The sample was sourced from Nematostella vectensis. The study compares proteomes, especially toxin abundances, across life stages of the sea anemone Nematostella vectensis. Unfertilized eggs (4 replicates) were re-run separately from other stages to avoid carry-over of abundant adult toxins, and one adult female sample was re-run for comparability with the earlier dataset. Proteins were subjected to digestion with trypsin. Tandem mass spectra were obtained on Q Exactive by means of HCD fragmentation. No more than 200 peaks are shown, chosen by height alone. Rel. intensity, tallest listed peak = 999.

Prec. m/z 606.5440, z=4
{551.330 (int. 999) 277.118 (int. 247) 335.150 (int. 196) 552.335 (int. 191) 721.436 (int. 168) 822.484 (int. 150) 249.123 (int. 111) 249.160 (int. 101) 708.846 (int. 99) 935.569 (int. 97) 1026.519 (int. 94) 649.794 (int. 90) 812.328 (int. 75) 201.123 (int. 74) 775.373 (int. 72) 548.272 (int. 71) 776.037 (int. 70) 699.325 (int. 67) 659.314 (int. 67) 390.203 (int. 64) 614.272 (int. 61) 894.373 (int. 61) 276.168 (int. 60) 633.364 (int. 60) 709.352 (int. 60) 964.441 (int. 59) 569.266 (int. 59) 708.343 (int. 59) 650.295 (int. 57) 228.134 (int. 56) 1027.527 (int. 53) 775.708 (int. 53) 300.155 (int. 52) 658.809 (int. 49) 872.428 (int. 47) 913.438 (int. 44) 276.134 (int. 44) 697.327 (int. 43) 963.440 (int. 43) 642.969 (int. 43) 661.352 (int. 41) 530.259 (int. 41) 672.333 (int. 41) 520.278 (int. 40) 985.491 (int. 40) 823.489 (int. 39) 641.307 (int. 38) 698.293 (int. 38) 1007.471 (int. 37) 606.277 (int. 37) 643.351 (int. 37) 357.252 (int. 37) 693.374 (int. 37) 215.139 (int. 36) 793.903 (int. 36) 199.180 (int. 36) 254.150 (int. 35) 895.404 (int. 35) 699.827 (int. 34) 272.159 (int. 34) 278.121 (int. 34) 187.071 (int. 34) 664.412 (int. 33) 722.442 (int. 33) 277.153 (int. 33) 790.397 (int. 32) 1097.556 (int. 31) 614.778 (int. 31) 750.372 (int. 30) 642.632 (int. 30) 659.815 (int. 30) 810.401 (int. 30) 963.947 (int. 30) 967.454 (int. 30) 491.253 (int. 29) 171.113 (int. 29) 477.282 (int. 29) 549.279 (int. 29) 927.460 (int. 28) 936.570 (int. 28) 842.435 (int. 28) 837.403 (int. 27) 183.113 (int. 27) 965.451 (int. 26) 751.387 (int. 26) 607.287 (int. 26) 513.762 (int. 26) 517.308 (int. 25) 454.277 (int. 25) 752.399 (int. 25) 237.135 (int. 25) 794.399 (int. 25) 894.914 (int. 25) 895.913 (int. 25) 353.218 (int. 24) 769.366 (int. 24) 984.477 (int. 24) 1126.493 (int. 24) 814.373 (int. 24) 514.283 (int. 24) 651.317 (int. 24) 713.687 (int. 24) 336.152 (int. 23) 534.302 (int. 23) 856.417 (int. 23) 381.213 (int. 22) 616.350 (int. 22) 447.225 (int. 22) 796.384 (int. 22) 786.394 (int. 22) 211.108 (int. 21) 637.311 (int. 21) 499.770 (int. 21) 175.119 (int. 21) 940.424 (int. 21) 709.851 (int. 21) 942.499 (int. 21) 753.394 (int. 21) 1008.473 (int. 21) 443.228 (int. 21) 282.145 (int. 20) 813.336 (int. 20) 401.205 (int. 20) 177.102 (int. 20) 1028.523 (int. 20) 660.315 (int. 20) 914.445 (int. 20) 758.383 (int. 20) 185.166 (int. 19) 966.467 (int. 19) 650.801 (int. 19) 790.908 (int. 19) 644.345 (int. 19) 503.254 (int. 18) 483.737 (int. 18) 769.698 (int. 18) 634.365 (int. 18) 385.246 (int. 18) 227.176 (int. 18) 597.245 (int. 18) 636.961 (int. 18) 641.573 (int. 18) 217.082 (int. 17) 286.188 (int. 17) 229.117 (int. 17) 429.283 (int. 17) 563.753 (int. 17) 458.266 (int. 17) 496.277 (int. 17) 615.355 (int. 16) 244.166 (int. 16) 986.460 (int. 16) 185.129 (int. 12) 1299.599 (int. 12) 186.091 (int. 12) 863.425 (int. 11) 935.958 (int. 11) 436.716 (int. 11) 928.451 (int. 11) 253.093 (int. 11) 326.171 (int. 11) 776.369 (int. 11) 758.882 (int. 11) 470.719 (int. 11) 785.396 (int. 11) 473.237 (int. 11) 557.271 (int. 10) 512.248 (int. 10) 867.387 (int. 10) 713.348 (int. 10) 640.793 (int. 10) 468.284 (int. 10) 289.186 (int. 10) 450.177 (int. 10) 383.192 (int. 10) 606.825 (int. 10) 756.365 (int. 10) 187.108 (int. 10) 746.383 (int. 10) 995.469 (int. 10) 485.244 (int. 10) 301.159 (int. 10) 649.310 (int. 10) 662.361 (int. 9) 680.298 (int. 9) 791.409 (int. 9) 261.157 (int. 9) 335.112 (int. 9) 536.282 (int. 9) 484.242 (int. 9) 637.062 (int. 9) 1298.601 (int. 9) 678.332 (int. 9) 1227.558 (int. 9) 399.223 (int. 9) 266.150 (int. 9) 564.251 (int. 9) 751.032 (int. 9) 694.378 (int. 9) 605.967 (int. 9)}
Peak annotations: 335.150 (y2), 1026.519 (b9), 649.794 (y11^2), 812.328 (y6), 775.373 (y20^3), 776.037 (y20^3 13C2), 699.325 (y12^2), 614.272 (y10^2), 964.441 (y16^2 13C2), 650.295 (y11^2 13C), 1027.527 (b9 13C), 775.708 (y20^3 13C), 913.438 (b8), 963.440 (y16^2), 642.969 (y16^3 13C), 698.293 (y5), 699.827 (y12^2 13C), 614.778 (y10^2 13C), 750.372 (b7), 642.632 (y16^3), 963.947 (y16^2 13C), 837.403 (y14^2), 513.762 (b9^2), 894.914 (y15^2), 1126.493 (y9), 713.687 (y18^3 13C), 336.152 (y2 13C), 381.213 (b4-H2O), 175.119 (y1), 940.424 (y7), 813.336 (y6 13C), 1028.523 (b9 13C2), 914.445 (b8 13C), 650.801 (y11^2 13C2), 597.245 (y4), 217.082 (y3-NH3^2), 563.753 (y9^2), 776.369 (y20^3 13C3), 470.719 (y7^2), 713.348 (y18^3), 640.793 (y11-H2O^2), 450.177 (y3), 756.365 (y19^3), 1227.558 (y10), 399.223 (b4), 564.251 (y9^2 13C)
Putative peptide: VGELVHDYLVATGEKNTFDC[Carbamidomethyl]R
Conf.: 0.90
Modified residues: carbamidomethylation on C20 | Molecular formula: C105H163N29O35S | Monoisotopic mass: 2422.1587 Da | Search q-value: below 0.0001 | Organism: Nematostella vectensis | Order taken from the database: G13-E14